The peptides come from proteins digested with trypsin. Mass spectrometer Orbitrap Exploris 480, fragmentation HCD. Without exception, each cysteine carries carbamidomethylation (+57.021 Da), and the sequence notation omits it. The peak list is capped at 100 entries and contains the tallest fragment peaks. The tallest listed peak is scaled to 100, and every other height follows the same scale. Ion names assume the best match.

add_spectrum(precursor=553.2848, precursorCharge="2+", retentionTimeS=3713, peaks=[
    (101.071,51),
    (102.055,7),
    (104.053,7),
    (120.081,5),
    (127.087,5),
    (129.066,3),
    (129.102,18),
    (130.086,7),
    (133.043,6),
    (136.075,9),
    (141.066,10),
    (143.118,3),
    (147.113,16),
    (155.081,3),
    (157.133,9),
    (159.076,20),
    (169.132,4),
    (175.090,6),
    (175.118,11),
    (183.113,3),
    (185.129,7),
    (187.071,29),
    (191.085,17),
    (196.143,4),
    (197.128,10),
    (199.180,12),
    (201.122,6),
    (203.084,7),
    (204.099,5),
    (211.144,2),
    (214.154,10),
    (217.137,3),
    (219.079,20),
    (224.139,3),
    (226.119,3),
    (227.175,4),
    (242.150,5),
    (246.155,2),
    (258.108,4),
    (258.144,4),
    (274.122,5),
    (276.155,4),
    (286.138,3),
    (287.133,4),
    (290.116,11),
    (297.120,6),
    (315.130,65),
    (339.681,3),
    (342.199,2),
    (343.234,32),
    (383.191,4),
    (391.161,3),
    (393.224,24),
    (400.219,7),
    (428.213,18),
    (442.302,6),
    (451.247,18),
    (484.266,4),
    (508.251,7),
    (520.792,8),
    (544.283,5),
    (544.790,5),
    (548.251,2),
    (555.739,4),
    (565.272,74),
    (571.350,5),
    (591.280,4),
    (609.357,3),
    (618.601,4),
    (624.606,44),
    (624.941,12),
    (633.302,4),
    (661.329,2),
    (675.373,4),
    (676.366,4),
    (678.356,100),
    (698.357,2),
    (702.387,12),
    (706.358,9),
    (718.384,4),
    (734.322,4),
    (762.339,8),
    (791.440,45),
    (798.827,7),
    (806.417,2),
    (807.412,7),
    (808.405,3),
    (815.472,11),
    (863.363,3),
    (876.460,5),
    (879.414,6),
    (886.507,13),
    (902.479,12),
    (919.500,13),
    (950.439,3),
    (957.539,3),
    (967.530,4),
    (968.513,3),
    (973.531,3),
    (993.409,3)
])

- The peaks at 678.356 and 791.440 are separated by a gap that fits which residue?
  The distance between the peaks is 113.084, which fits the residue mass of leucine or isoleucine (L/I), 113.084.

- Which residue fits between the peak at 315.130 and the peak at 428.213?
  That is a gap of 113.083, so it matches leucine or isoleucine (L/I) (residue mass 113.084).

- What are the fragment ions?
  y1 +R = 175.12, y2 +A = 246.16, y3 +F = 393.22, y4 +D = 508.25, y5 +G = 565.27, y6 +I = 678.36, y6++ = 339.68, y7 +I = 791.44, y8 +Q = 919.50, b2 +GE = 187.07, b3 +Q = 315.13, b4 +I = 428.21, y5-NH3 = 548.25, y6-NH3 = 661.33, y8-NH3 = 902.48, y8-H2O++ = 451.25, b3-H2O = 297.12, a2 = 159.08, a3 = 287.13, a4 = 400.22, precursor-H2O++ = 544.28, internal II-CO = 199.18, internal QI-CO = 214.15, internal II = 227.18, internal QI = 242.15, internal EQ = 258.11, internal IGD = 286.14, internal GDFA = 391.16, immonium Q = 101.07, immonium E = 102.06, immonium F = 120.08, precursor-H2O++ isotope = 544.79

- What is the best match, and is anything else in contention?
  GEQIIGDFAR - 0.99
Probably co-isolated: M[+15.9949]AALMEVPVK (2+), giving y1 = 147.11, b2 = 219.08, b3 = 290.12, y3 = 343.23, y4 = 442.30, y6 = 702.39, y7 = 815.47, y8 = 886.51, y9 = 957.54